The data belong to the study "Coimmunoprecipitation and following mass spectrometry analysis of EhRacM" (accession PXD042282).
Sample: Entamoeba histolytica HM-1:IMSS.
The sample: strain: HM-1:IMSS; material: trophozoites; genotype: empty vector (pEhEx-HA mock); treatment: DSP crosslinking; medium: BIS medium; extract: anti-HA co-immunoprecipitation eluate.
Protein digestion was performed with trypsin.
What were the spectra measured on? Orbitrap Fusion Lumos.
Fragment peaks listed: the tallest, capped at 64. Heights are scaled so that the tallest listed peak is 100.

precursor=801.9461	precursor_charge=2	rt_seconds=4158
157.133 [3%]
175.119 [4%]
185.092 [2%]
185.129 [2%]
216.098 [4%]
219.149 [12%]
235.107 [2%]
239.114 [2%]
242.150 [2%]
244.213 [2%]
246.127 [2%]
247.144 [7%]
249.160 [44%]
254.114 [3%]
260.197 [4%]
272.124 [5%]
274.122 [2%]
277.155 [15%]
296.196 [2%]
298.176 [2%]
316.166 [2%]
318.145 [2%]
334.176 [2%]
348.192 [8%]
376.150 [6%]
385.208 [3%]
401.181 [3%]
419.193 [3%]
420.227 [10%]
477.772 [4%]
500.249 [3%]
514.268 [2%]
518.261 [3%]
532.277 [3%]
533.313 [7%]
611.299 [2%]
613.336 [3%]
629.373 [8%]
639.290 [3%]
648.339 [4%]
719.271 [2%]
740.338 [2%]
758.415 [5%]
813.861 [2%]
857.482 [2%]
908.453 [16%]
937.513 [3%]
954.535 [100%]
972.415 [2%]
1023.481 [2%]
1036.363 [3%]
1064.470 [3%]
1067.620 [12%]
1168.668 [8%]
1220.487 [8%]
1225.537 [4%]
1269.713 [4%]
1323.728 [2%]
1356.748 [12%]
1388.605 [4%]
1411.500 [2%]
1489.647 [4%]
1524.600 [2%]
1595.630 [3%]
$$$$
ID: VFSTTLPVEGGNLIR, probability 99%
Monoisotopic mass: 1601.8777 Da
Precursor mass error: -0.0 ppm
Matched intensity: 46%
Bonds covered: 9 of 14
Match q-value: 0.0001
Neutral mass: 1601.878 Da
Order not shown by the fragments: V1-F2, G10-I14
Assignments: y9 at 954.535 | y10 at 1067.620 | a2 at 219.149 | y13 at 1356.748 | y6 at 629.373 | y11 at 1168.668 | b2 at 247.144 | y7 at 758.415 | y12 at 1269.713 | y1 at 175.119 | y9^2 at 477.772 | b5-H2O at 518.261 | y9-NH3 at 937.513 | y8 at 857.482 | b3 at 334.176 | b3-H2O at 316.166 | FS internal at 235.107
Another precursor seems to contribute: YIALGMEHTYSDDPYDIC(cam)LK, charge 3, m/z 802.03; its peaks: y2 at 260.197 | b2 at 277.155 | b3 at 348.192 | y3 at 420.227 | y4 at 533.313 | y5 at 648.339 | y7 at 908.453 | y8 at 1023.481 | y10 at 1225.537 | y11 at 1388.605 | y12 at 1489.647